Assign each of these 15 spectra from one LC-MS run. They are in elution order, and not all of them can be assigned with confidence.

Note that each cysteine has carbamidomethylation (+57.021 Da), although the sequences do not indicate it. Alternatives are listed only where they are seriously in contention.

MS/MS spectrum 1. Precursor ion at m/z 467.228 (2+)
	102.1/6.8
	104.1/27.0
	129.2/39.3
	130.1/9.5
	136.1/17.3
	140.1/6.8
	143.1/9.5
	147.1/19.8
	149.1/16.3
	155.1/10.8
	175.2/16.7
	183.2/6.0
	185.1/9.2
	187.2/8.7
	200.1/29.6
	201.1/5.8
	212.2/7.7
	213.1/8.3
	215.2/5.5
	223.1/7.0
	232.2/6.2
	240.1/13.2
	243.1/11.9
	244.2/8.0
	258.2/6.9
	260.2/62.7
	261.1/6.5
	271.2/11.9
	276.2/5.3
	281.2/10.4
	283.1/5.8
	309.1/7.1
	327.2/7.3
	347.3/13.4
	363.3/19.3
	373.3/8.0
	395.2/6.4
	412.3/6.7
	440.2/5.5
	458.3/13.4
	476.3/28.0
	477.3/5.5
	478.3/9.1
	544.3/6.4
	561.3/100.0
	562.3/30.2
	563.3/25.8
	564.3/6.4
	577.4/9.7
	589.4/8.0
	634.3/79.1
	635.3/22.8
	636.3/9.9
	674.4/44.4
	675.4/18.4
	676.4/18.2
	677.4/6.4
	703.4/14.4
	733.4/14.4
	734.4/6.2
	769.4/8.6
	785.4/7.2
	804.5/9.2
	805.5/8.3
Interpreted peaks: 175.2 (y(1)) | 232.2 (a(2)) | 243.1 (b(2)-NH3) | 260.2 (b(2)) | 281.2 (y(5)++) | 373.3 (b(3)) | 458.3 (precursor-H2O++) | 544.3 (y(5)-NH3) | 561.3 (y(5)) | 562.3 (y(5) isotope) | 674.4 (y(6)) | 675.4 (y(6) isotope) | 785.4 (y(7)-NH3)
Putative peptide: MQLPSSDR
Probability correct: 98%
Modifications: none; Residues whose order the peaks leave open: M1-Q2, P4-D7

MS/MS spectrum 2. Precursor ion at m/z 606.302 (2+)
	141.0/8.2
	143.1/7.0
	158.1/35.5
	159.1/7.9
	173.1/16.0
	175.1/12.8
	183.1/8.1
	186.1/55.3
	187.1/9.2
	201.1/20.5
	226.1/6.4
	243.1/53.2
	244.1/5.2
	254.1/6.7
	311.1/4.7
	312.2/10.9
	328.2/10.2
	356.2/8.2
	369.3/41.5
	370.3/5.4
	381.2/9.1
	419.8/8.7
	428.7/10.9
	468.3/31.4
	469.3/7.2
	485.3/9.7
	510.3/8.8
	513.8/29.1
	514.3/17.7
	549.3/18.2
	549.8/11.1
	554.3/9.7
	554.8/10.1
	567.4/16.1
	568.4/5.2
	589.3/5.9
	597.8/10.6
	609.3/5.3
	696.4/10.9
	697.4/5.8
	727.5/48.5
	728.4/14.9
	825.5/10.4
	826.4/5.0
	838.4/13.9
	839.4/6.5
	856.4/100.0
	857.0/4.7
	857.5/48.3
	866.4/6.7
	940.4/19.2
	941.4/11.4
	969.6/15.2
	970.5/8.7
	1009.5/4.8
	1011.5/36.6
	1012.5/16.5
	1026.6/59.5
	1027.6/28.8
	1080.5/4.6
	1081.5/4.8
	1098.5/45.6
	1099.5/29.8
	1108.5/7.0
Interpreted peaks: 158.1 (a(2)) | 175.1 (y(1)) | 186.1 (b(2)) | 226.1 (b(3)-NH3) | 243.1 (b(3)) | 312.2 (y(2)) | 328.2 (a(4)) | 356.2 (b(4)) | 369.3 (y(3)) | 370.3 (y(3) isotope) | 419.8 (y(7)-H2O++) | 428.7 (y(7)++) | 468.3 (y(4)) | 469.3 (y(4) isotope) | 485.3 (b(5)) | 513.8 (y(9)++) | 549.3 (y(10)++) | 567.4 (y(5)) | 568.4 (y(5) isotope) | 727.5 (y(6)) | 728.4 (y(6) isotope) | 825.5 (b(8)-H2O) | 856.4 (y(7)) | 969.6 (y(8)) | 970.5 (y(8) isotope) | 1026.6 (y(9)) | 1027.6 (y(9) isotope) | 1080.5 (y(10)-NH3)
Putative peptide: NAGIECVVGHR
Probability correct: 99%
Modifications: only the fixed ones; Residues whose order the peaks leave open: none

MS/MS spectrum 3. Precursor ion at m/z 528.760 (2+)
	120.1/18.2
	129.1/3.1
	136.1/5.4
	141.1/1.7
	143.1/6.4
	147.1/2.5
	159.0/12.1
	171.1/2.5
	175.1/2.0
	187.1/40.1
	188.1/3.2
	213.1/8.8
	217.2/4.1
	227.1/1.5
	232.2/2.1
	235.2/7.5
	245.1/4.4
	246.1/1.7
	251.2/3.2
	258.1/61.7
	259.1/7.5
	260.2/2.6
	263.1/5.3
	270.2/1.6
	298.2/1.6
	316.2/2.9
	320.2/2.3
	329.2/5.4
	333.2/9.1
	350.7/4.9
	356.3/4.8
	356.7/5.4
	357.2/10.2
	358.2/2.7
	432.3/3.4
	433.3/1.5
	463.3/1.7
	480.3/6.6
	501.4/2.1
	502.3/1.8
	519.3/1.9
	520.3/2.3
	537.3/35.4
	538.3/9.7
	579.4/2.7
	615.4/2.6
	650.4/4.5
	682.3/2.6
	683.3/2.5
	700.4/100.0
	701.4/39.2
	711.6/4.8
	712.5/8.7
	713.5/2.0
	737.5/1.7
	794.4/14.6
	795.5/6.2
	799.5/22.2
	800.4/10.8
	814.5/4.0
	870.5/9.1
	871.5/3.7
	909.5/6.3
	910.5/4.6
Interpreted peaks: 120.1 (imm F) | 136.1 (imm Y) | 159.0 (a(2)) | 175.1 (y(1)) | 187.1 (b(2)) | 232.2 (y(2)) | 258.1 (b(3)) | 316.2 (y(3)-NH3) | 329.2 (a(4)) | 333.2 (y(3)) | 350.7 (y(6)++) | 357.2 (b(4)) | 358.2 (b(4) isotope) | 480.3 (y(4)) | 519.3 (y(5)-H2O) | 537.3 (y(5)) | 538.3 (y(5) isotope) | 682.3 (y(6)-H2O) | 700.4 (y(6)) | 701.4 (y(6) isotope) | 799.5 (y(7)) | 800.4 (y(7) isotope) | 870.5 (y(8)) | 871.5 (y(8) isotope)
Putative peptide: DAAVYGFTGR
Probability correct: 99%
Modifications: none; Residues whose order the peaks leave open: D1-A2

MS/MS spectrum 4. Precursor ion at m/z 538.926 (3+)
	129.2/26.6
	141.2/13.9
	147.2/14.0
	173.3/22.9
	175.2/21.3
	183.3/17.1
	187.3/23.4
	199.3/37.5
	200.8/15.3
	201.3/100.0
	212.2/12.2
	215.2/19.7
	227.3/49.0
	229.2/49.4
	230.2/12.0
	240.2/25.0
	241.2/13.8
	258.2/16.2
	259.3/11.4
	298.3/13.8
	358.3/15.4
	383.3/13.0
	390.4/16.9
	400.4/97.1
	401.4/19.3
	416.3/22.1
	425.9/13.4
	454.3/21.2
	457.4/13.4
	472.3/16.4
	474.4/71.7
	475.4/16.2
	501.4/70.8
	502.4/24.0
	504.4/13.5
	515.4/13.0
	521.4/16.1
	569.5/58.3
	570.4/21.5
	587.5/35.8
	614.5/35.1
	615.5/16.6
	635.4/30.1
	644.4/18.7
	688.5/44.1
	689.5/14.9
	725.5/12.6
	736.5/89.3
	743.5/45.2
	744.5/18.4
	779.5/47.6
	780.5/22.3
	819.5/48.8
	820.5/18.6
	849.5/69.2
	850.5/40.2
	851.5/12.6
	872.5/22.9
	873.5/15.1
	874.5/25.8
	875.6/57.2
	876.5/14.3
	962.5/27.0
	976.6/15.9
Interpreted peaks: 175.2 (y(1)) | 187.3 (b(2)) | 200.8 (y(3)++) | 383.3 (y(3)-NH3) | 400.4 (y(3)) | 401.4 (y(3) isotope) | 416.3 (b(4)) | 501.4 (y(4)) | 502.4 (y(4) isotope) | 515.4 (b(5)) | 614.5 (y(5)) | 615.5 (y(5) isotope) | 644.4 (b(6)) | 725.5 (y(6)-H2O or b(7)-H2O) | 743.5 (y(6) or b(7)) | 872.5 (b(8) or y(7))
Putative peptide: ADNDVEVEELTPQR
Probability correct: 99%
Modifications: none; Residues whose order the peaks leave open: A1-D2, N3-D4, V7-E9, P12-Q13

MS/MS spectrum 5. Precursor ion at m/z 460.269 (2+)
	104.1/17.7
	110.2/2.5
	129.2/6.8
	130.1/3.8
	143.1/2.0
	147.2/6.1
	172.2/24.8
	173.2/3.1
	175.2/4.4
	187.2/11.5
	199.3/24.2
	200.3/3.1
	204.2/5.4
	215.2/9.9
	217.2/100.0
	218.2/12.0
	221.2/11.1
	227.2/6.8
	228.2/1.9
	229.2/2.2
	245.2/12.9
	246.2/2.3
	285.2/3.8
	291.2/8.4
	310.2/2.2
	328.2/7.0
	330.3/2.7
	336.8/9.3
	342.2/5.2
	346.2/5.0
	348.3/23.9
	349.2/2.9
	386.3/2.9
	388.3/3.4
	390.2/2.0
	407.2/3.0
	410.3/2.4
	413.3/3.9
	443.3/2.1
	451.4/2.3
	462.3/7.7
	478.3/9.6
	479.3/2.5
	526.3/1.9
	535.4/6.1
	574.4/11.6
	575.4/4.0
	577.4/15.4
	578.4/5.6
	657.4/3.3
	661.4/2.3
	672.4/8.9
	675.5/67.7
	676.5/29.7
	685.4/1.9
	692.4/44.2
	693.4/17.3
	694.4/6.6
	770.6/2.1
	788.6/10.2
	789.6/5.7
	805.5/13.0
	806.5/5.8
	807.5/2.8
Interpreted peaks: 129.2 (y(1)-H2O) | 147.2 (y(1)) | 187.2 (y(2)-NH3) | 204.2 (y(2)) | 217.2 (a(2)) | 227.2 (b(2)-H2O) | 245.2 (b(2)) | 291.2 (y(3)) | 328.2 (b(3)-H2O) | 330.3 (y(4)-H2O) | 346.2 (b(3)) | 348.3 (y(4)) | 443.3 (y(5)-H2O) | 451.4 (precursor-H2O++) | 574.4 (y(6)) | 575.4 (y(6) isotope) | 657.4 (y(7)-H2O) | 675.5 (y(7)) | 676.5 (y(7) isotope) | 770.6 (y(8)-H2O) | 788.6 (y(8)) | 789.6 (y(8) isotope)
Putative peptide: MITIIGSGK
Probability correct: 99%
Modifications: none; Residues whose order the peaks leave open: none

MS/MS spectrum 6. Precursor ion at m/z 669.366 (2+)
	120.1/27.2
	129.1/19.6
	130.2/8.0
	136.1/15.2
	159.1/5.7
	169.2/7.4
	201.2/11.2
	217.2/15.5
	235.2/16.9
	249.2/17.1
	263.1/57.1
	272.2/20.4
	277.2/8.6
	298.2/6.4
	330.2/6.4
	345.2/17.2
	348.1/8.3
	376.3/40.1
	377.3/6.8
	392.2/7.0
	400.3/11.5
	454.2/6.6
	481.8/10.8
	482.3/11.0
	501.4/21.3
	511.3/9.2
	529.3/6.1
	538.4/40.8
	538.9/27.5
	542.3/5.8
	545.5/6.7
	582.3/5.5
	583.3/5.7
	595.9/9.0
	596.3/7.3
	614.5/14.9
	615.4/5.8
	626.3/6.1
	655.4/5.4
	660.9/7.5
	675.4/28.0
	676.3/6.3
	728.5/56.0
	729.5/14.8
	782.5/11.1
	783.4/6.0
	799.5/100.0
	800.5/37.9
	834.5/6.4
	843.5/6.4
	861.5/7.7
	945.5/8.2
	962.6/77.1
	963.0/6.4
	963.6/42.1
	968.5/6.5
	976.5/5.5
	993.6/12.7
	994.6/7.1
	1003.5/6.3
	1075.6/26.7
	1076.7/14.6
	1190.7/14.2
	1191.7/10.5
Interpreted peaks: 129.1 (y(1)-H2O) | 136.1 (imm Y) | 235.2 (a(2)) | 263.1 (b(2)) | 345.2 (y(3)) | 348.1 (a(3)) | 376.3 (b(3)) | 377.3 (b(3) isotope) | 400.3 (y(7)++) | 481.8 (y(8)++) | 501.4 (y(4)) | 511.3 (a(4)) | 538.4 (y(9)++) | 582.3 (a(5)) | 595.9 (y(10)++) | 614.5 (y(5)) | 615.4 (y(5) isotope) | 728.5 (y(6)) | 729.5 (y(6) isotope) | 782.5 (y(7)-NH3) | 783.4 (y(7)-NH3 isotope) | 799.5 (y(7)) | 800.5 (y(7) isotope) | 945.5 (y(8)-NH3) | 962.6 (y(8)) | 976.5 (b(8)-NH3) | 993.6 (b(8)) | 994.6 (b(8) isotope) | 1075.6 (y(9)) | 1076.7 (y(9) isotope) | 1190.7 (y(10)) | 1191.7 (b(10))
Putative peptide: FDLYANIRPTK
Probability correct: 99%
Modifications: none; Residues whose order the peaks leave open: P9-T10

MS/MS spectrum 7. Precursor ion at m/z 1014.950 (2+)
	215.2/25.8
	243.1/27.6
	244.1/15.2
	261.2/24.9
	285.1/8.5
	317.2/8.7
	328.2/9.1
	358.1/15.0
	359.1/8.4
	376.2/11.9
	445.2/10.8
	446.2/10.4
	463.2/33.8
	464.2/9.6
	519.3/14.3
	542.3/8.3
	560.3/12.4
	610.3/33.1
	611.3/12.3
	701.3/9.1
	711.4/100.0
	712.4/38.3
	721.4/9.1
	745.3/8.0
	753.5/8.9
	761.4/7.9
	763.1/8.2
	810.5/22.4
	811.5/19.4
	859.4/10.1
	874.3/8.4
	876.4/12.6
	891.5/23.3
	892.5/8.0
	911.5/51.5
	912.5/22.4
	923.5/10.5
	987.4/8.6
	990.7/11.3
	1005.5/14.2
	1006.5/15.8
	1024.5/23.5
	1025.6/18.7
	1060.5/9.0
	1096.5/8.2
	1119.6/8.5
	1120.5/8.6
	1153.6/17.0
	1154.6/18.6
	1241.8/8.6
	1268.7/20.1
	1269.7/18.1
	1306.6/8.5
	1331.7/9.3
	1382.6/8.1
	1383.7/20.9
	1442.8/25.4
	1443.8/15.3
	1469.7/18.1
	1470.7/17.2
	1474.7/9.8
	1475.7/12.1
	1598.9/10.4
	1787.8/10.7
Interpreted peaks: 215.2 (a(2)) | 243.1 (b(2)) | 261.2 (y(2)) | 358.1 (b(3)) | 376.2 (y(3)) | 445.2 (b(4)) | 463.2 (y(4)) | 464.2 (y(4) isotope) | 542.3 (b(5)-H2O) | 560.3 (b(5)) | 610.3 (y(5)) | 611.3 (y(5) isotope) | 711.4 (y(6)) | 712.4 (y(6) isotope) | 761.4 (b(7)) | 810.5 (y(7)) | 859.4 (b(8)-NH3) | 876.4 (b(8)) | 911.5 (y(8)) | 912.5 (y(8) isotope) | 987.4 (b(9)-H2O) | 1005.5 (b(9)) | 1024.5 (y(9)) | 1025.6 (y(9) isotope) | 1153.6 (y(10)) | 1268.7 (y(11)) | 1269.7 (y(11) isotope) | 1382.6 (y(12)) | 1469.7 (y(13)) | 1470.7 (y(13) isotope)
Putative peptide: IEDSDSNDELTVTFSDNK
Probability correct: 99%
Modifications: none; Residues whose order the peaks leave open: I1-E2, N17-K18

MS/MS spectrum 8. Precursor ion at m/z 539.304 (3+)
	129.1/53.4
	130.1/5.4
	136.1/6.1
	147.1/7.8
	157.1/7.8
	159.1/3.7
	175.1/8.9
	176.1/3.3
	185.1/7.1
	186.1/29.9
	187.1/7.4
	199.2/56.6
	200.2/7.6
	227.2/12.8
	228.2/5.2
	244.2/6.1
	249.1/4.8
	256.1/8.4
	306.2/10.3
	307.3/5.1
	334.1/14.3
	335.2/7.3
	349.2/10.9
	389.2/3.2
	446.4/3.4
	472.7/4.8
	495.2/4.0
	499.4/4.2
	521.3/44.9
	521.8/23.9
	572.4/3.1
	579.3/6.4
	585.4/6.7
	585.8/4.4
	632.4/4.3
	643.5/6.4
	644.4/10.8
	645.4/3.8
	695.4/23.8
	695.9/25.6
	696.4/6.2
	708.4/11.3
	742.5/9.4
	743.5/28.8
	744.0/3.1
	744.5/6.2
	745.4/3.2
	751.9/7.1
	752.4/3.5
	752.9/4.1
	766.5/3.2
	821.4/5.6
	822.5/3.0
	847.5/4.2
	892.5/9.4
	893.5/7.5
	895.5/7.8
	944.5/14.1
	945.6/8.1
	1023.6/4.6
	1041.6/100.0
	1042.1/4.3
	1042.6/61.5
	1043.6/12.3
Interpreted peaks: 129.1 (y(1)-H2O) | 136.1 (imm Y) | 147.1 (y(1)) | 199.2 (a(2)) | 227.2 (b(2)) | 389.2 (y(3)) | 472.7 (y(8)++) | 521.3 (y(9)++) | 585.4 (y(10)++) | 644.4 (a(6)) | 695.4 (y(12)++) | 742.5 (y(6)-H2O) | 751.9 (y(13)++) | 847.5 (y(7)) | 944.5 (y(8)) | 945.6 (y(8) isotope) | 1041.6 (y(9))
Putative peptide: IIYGKPPSLEELEK
Probability correct: 99%
Modifications: none; Residues whose order the peaks leave open: Y3-G4, S8-E11, L12-E13

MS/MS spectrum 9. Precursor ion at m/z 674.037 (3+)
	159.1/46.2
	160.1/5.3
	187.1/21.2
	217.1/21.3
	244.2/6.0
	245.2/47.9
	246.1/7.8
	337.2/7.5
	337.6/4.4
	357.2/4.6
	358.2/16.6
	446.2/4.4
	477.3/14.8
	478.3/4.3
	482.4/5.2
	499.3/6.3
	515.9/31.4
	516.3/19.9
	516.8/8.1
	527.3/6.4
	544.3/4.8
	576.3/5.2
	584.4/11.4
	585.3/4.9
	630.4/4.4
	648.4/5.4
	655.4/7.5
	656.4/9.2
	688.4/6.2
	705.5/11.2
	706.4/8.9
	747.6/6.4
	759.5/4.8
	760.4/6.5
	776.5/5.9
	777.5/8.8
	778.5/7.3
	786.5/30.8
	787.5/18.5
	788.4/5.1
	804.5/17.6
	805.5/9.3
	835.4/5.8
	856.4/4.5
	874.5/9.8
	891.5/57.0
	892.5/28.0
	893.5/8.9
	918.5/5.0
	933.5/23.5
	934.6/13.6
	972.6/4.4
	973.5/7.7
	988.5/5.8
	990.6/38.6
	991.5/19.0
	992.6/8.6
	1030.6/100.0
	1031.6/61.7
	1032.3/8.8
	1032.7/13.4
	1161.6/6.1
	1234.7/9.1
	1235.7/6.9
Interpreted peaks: 159.1 (imm W) | 187.1 (b(2)) | 244.2 (b(3)) | 337.2 (y(6)++) | 446.2 (b(8)++) | 477.3 (y(4)) | 478.3 (y(4) isotope) | 515.9 (y(9)++) | 544.3 (b(10)++) | 576.3 (y(5)) | 630.4 (b(6)-H2O) | 648.4 (b(6)) | 655.4 (y(6)-H2O) | 656.4 (y(6)-NH3) | 759.5 (b(7)-H2O) | 760.4 (b(7)-NH3) | 777.5 (b(7)) | 786.5 (y(7)) | 787.5 (y(7) isotope) | 874.5 (b(8)-NH3) | 891.5 (b(8)) | 892.5 (b(8) isotope) | 933.5 (y(8)) | 934.6 (y(8) isotope) | 973.5 (b(9)-NH3) | 990.6 (b(9)) | 991.5 (b(9) isotope) | 1030.6 (y(9)) | 1031.6 (y(9) isotope) | 1234.7 (b(11)) | 1235.7 (b(11) isotope)
Putative peptide: SVGYKLENVPFIPVSGWK
Probability correct: 99%
Modifications: none; Residues whose order the peaks leave open: S1-V2, Y4-L6, S15-K18

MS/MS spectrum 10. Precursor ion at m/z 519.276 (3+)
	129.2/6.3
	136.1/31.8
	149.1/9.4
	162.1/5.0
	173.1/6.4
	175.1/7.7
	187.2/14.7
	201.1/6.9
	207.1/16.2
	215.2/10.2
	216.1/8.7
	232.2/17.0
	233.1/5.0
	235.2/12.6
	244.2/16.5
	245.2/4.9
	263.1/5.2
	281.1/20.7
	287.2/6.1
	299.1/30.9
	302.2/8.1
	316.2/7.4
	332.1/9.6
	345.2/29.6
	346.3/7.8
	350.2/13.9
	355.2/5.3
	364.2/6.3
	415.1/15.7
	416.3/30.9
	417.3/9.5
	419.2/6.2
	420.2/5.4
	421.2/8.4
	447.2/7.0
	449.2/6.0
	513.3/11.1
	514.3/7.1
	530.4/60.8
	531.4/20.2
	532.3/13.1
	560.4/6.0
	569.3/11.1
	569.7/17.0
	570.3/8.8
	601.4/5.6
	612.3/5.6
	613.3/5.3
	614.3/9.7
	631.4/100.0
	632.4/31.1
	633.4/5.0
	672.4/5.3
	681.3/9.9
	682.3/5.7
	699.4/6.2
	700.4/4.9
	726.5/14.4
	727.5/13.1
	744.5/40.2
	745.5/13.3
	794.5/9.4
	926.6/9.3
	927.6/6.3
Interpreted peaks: 136.1 (imm Y) | 173.1 (y(3)++) | 175.1 (y(1)) | 207.1 (a(2)) | 215.2 (y(2)-NH3) | 232.2 (y(2)) | 235.2 (b(2)) | 316.2 (y(6)++) | 332.1 (b(3)-H2O) | 345.2 (y(3)) | 350.2 (b(3)) | 416.3 (y(4)) | 417.3 (y(4) isotope) | 421.2 (a(4)) | 449.2 (b(4)) | 530.4 (y(5)) | 531.4 (y(5) isotope) | 612.3 (b(5)) | 614.3 (y(6)-NH3) | 631.4 (y(6)) | 632.4 (y(6) isotope) | 681.3 (b(6)-H2O) | 699.4 (b(6)) | 726.5 (y(7)-H2O) | 744.5 (y(7)) | 745.5 (y(7) isotope) | 794.5 (b(7)-H2O) | 926.6 (y(9)-H2O) | 927.6 (y(9)-H2O isotope)
Putative peptide: FSDVYSILTNAIGR
Probability correct: 99%
Modifications: none; Residues whose order the peaks leave open: F1-S2

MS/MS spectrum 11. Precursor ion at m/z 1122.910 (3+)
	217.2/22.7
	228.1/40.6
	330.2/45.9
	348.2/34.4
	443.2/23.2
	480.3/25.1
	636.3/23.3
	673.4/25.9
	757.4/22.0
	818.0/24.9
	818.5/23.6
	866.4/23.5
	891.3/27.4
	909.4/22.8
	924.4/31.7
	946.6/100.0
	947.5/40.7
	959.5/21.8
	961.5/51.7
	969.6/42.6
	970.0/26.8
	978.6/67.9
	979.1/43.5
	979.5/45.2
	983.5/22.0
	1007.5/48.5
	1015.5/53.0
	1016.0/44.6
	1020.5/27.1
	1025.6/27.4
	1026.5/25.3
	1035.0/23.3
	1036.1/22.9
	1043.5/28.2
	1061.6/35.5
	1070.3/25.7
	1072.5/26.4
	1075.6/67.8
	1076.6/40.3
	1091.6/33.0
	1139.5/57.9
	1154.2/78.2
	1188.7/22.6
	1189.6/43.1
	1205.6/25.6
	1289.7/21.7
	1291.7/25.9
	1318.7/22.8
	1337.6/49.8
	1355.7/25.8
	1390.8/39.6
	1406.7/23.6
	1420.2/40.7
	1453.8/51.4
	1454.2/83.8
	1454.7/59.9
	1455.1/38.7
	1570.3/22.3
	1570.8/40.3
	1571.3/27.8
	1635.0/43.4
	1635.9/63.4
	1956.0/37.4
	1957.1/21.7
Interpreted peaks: 228.1 (b(2)) | 970.0 (y(18)-NH3++ or y(18)-H2O++) | 978.6 (y(18)++) | 1007.5 (y(9)) | 1016.0 (b(19)++) | 1035.0 (y(19)++) | 1091.6 (y(20)++) | 1337.6 (y(12)) | 1355.7 (y(25)++) | 1570.3 (y(29)++) | 1956.0 (y(18)) | 1957.1 (y(18) isotope)
Putative peptide: VQSTLEQNDAVLIPHGTLIAQMSSDEIESIK
Probability correct: 90%
Modifications: none; Residues whose order the peaks leave open: V1-Q2, S3-E6, Q7-V11, P14-I19, A20-M22, S23-K31

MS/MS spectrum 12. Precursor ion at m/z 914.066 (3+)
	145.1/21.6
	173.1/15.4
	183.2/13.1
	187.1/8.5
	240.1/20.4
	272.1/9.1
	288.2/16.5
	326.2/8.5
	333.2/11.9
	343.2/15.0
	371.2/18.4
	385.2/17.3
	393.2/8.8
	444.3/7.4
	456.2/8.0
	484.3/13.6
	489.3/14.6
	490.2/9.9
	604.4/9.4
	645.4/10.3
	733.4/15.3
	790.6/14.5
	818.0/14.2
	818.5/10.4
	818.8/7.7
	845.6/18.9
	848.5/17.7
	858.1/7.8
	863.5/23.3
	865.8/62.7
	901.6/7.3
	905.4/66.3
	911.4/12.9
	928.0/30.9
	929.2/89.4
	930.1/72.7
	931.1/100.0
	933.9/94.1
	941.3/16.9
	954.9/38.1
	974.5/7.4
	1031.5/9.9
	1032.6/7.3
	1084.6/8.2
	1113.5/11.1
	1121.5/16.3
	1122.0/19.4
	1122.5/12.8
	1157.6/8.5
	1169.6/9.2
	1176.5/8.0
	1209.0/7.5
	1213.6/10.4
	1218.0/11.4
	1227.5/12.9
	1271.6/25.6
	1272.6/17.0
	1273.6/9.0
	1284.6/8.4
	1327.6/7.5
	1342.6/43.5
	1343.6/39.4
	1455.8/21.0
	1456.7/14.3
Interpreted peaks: 905.4 (b(16)++) | 931.1 (y(8)) | 933.9 (b(17)++) | 1113.5 (y(19)++) | 1271.6 (y(11)-NH3) | 1272.6 (y(11)-NH3 isotope)
Putative peptide: GQSIEDASM[Oxidation]QM[Oxidation]IEDEIGSHPYNEK
Probability correct: 60%

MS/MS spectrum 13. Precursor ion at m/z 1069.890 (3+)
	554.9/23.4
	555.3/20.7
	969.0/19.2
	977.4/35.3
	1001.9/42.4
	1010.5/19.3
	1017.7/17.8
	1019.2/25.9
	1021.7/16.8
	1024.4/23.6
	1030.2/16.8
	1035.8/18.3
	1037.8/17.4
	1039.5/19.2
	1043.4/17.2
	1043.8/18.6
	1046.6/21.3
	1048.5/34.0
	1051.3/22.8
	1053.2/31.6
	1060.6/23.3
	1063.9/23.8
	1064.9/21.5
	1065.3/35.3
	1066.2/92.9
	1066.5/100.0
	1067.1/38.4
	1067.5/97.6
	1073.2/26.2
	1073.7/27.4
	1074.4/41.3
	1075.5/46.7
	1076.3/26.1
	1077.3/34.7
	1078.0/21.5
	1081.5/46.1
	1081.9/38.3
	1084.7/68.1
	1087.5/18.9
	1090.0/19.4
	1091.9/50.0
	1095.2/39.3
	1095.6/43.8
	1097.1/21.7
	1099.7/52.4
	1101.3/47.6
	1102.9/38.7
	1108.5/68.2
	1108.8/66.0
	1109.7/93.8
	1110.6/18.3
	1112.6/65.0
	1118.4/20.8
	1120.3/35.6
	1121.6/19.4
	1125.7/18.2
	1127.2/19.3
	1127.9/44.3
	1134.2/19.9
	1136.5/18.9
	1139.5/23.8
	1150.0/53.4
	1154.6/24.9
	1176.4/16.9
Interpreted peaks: 554.9 (y(10)++) | 1063.9 (precursor-H2O+++) | 1108.5 (y(10)) | 1150.0 (y(21)++ or b(22)++)
Putative peptide: SVFPIHATGITSTIDSTEELPTGDLTIHVR
Probability correct: 60%

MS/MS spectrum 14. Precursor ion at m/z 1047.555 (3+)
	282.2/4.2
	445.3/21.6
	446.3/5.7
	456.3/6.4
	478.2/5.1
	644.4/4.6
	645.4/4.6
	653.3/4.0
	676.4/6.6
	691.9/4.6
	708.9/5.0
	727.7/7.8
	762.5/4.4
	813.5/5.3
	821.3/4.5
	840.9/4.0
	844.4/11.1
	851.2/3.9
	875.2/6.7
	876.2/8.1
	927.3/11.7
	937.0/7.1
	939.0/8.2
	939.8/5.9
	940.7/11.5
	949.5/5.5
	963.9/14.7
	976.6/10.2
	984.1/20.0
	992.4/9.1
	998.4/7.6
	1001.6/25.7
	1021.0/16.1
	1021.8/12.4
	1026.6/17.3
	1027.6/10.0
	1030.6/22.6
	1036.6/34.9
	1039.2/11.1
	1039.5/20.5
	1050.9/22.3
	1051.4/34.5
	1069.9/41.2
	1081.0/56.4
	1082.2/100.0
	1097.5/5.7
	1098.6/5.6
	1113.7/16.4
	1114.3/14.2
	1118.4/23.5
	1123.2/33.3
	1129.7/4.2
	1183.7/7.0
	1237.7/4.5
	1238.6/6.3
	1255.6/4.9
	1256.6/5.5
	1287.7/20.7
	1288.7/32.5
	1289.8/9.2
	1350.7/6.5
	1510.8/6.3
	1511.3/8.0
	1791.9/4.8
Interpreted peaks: 445.3 (y(4)) | 446.3 (y(4) isotope) | 644.4 (y(12)++) | 653.3 (b(6)) | 762.5 (y(7)) | 927.3 (b(18)++) | 998.4 (b(9)) | 1097.5 (b(10)) | 1237.7 (b(12)-H2O) | 1255.6 (b(12)) | 1287.7 (y(12)) | 1350.7 (b(13)-H2O)
Putative peptide: LPLDDVTDEVGTISDLGIPAIMLFGIPSNK
Probability correct: 90%
Modifications: none; Residues whose order the peaks leave open: L1-V6, T7-E9, G11-T12, I13-I18, P19-L23, F24-I26, P27-K30

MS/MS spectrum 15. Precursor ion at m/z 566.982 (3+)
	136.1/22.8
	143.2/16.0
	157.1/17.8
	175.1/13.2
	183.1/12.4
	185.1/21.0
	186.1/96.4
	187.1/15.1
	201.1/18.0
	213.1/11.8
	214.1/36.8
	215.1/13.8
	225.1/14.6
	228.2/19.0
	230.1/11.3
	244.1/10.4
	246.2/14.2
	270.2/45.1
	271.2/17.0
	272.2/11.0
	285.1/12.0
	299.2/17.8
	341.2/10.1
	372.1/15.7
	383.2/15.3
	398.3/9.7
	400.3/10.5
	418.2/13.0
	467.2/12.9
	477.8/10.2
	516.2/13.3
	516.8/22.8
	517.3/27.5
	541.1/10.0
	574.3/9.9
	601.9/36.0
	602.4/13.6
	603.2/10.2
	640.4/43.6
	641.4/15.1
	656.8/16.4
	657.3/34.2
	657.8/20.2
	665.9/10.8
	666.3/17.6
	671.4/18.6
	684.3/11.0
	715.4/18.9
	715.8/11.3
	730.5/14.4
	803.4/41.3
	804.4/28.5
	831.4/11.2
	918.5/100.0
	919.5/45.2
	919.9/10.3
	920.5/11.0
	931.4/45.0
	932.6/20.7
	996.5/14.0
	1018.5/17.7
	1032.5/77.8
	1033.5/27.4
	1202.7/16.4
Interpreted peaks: 136.1 (imm Y) | 157.1 (b(2)) | 175.1 (y(1)) | 228.2 (y(2)-H2O) | 246.2 (y(2)) | 270.2 (b(3)) | 341.2 (a(4)) | 383.2 (y(3)) | 517.3 (y(10)++) | 601.9 (y(12)++) | 640.4 (y(6)) | 641.4 (y(6) isotope) | 666.3 (y(13)++) | 715.4 (y(14)++) | 803.4 (y(7)) | 931.4 (y(9)) | 932.6 (y(9) isotope) | 1032.5 (y(10)) | 1033.5 (y(10) isotope) | 1202.7 (y(12))
Putative peptide: GVIVQGITGAYGSLHAR
Probability correct: 99%
Modifications: none; Residues whose order the peaks leave open: G1-V2, G6-I7, G9-A10, G12-L14

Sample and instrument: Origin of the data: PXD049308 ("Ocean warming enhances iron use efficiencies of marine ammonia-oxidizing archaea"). Taxonomy: Nitrosopumilus maritimus SCM1. Sample conditions: strain: SCM1; material: whole cells; medium: trace metal clean medium with 1 mM ammonia. Protease used: trypsin. The measurements were made on Orbitrap Fusion. Expect fragment mass errors of up to 0.5 m/z.